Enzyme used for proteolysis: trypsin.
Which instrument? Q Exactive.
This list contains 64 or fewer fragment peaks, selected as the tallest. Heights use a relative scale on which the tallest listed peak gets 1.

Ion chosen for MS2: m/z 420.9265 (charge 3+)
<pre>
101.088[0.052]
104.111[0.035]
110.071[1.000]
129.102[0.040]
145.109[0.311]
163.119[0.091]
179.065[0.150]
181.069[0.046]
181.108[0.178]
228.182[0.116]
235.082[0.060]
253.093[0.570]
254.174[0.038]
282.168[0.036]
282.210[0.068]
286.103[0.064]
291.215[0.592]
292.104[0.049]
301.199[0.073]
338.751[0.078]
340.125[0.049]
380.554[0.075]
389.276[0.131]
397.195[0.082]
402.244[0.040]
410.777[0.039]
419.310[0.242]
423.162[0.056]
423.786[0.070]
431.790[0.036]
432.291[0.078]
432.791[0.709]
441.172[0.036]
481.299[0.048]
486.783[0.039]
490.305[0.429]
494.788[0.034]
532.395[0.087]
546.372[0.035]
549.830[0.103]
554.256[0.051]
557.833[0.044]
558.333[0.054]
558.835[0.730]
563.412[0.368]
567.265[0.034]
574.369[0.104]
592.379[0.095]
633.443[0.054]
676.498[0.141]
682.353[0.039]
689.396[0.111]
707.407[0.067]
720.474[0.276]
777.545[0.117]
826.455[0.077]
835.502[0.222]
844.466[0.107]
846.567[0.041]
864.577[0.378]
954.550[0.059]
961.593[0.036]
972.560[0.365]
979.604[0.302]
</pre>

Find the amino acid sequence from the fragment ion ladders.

From precursor m/z 420.9265 and charge 3+, the neutral mass comes to 1259.758 Da.

Starting from water plus a proton (19.018), the y series reads from the C-terminus:
y1 291.215: +272.197 = K(+144.10)
y2 563.412: +272.197 = K(+144.10)
y3 676.498: +113.086 = L/I
y4 777.545: +101.047 = T
y5 864.577: +87.032 = S
y6 979.604: +115.027 = D
From: last y ion; to: whole peptide (MH+); difference: 281.16 = H with the terminal +144.10

b ladder (N-terminus first), start = proton (1.007):
b1 282.168: +281.161 = H with the terminal +144.10
b2 397.195: +115.027 = D

The spectrum is assigned to [+144.1021]-HDSTLK[+144.1021]K[+144.1021], calculated mass 1259.756 Da. The steps do not tell L from I, so the letters chosen there are not shown by the ladders.

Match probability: 99%
Explained peaks: 110.071 [Imm-H], 145.109 [cleaved tag], 254.174 [a_1], 282.168 [b_1], 282.210 [y_2++], 291.215 [y_1], 338.751 [y_3++], 389.276 [y_4++], 397.195 [b_2], 423.786 [y_5-H2O++], 432.791 [y_5++], 481.299 [y_6-H2O++], 490.305 [y_6++], 563.412 [y_2], 567.265 [b_4-H2O], 574.369 [int(STLK[+144.1021])], 676.498 [y_3], 777.545 [y_4], 846.567 [y_5-H2O], 864.577 [y_5], 961.593 [y_6-H2O], 979.604 [y_6]